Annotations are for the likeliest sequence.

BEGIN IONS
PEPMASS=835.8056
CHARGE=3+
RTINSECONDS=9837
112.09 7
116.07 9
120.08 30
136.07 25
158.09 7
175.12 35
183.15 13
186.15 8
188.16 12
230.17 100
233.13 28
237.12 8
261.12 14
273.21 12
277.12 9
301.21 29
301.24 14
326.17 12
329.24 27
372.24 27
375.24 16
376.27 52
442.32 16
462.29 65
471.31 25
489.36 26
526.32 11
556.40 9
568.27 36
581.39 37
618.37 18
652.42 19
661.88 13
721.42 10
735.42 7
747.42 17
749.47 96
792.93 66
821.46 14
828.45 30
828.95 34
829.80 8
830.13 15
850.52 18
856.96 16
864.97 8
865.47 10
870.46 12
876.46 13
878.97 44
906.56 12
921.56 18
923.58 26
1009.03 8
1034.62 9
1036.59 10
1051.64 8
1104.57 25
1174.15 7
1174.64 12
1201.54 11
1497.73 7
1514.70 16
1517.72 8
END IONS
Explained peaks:
- y1, 376.27
- y2, 489.36
- y3, 652.42
- y4, 749.47
- y4++, 375.24
- y5, 850.52
- y6, 921.56
- y7, 1036.59
- b1, 329.24
- b2, 442.32
- b6, 923.58
- b6++, 462.29
- b7, 1051.64
- b7++, 526.32
- b10++, 661.88
- b11++, 735.42
- b12++, 792.93
- b13++, 828.45
- b14++, 878.97
- b16++, 1009.03
- b3-NH3, 581.39
- b6-NH3, 906.56
- b7-NH3, 1034.62
- b14-NH3++, 870.46
- a1, 301.24
- parent-H2O+++, 829.80
- parent-NH3+++, 830.13
- int. PY-CO, 233.13
- int. PY, 261.12
- int. PLD, 326.17
- imm R-NH3, 112.09
- imm F, 120.08
- imm Y, 136.07
- tag ion, 230.17
- b13++ isotope, 828.95
Top candidate: [TMT6plex]-VIRPLDQPSSFDATPYIK[TMT6plex]
Conf.: confident
PTMs: a TMT 6/10/11-plex tag on the N-terminus and a TMT 6/10/11-plex tag on K18
Chemical formula: C110[13C]8H187N25[15N]2O32
Calculated monoisotopic mass: 2504.4045 Da
Precursor mass error: -3.8 ppm
Bond coverage: 12 of 17
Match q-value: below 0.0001
Precursor neutral mass: 2504.395 Da
Residues the ladder does not order: R3-D6, P8-S10

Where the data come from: Species listed for the study: Mus musculus and Rattus norvegicus. The sample was digested using trypsin. Spectra from Q Exactive HF.